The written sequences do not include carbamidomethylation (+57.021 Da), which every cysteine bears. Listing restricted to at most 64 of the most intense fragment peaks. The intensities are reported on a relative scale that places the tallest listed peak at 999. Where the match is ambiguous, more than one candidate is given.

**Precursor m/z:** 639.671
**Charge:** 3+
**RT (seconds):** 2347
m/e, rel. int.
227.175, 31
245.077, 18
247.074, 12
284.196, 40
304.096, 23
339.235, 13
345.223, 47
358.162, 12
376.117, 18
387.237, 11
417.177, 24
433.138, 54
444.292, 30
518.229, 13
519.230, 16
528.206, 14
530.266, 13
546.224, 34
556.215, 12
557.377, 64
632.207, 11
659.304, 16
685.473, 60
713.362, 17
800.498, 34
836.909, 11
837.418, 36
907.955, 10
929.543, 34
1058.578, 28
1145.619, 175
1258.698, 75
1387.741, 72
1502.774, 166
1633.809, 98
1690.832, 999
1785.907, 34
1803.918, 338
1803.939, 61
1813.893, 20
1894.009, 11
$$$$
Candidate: ILGMDELSEEDKLVVAR - high
Elemental formula: C82H141N21O29S
Calculated monoisotopic mass: 1915.9925 Da
Explained intensity: 90%
Bond coverage: 14 of 16
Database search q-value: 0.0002
Source protein: ATP synthase subunit beta (atpD, Q9A2V9)
Residues: 452-468
Species: Caulobacter vibrioides
Measured neutral mass: 1915.991 Da
Peak labels:
227.175,b2+
245.077,internal DE
247.074,internal MD
284.196,b3+
304.096,internal GMD
345.223,y3+
358.162,internal DEL
376.117,internal MDE
417.177,internal LGMD
433.138,internal GMDE
444.292,y4+
530.266,b5+
557.377,y5+
659.304,b6+
685.473,y6+
800.498,y7+
836.909,y15-H2O++
929.543,y8+
1058.578,y9+
1145.619,y10+
1258.698,y11+
1387.741,y12+
1502.774,y13+
1633.809,y14+
1690.832,y15+
1785.907,y16-H2O+
1803.918,y16+

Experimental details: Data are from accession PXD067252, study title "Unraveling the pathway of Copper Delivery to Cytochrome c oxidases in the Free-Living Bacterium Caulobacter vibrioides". The sample originates from Caulobacter vibrioides NA1000. Experimental condition: strain: NA1000; material: whole cells. The protein sample was treated with trypsin for digestion. Recorded on timsTOF Pro.